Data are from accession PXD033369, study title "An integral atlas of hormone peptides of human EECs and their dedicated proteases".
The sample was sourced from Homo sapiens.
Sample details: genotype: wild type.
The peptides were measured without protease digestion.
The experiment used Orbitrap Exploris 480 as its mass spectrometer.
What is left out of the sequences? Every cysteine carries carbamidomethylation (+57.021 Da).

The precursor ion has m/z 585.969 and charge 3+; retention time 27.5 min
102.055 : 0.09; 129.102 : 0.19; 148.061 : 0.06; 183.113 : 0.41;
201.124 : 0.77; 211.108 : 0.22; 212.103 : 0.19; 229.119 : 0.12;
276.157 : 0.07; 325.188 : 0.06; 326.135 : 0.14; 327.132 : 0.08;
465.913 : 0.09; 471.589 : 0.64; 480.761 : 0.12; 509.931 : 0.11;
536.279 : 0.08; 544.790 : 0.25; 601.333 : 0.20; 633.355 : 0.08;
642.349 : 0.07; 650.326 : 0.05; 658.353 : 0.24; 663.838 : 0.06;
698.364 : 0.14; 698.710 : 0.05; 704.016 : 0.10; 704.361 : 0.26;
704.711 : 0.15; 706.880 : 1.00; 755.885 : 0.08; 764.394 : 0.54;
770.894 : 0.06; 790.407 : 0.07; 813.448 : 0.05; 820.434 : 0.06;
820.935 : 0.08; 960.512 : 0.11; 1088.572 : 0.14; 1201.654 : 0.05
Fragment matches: 148.061 is y1; 276.157 is y2; 790.407 is y6; 960.512 is y8; 480.761 is y8^2; 1088.572 is y9; 544.790 is y9^2; 1201.654 is y10; 601.333 is y10^2; 658.353 is y11^2; 706.880 is y12^2; 471.589 is y12^3; 764.394 is y13^2; 509.931 is y13^3; 229.119 is b2; 536.279 is y9-NH3^2; 698.364 is y12-NH3^2; 755.885 is y13-NH3^2; 211.108 is b2-H2O; 326.135 is b3-H2O; 102.055 is a1; 201.124 is a2; 212.103 is int. PN; 325.188 is int. PNI; 327.132 is int. DPN
Putative peptide: EVDPNIQAVRTQEKE
ID confidence: near certain, 99%
Monoisotopic mass: 1754.8799 Da | Bond coverage: 9 of 14 | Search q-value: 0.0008 | Protein match: Keratin, type II cytoskeletal 8 (KRT8, P05787) | Precursor neutral mass: 1754.885 Da | Residues the ladder does not order: E1-V2, A8-V9, R10-E13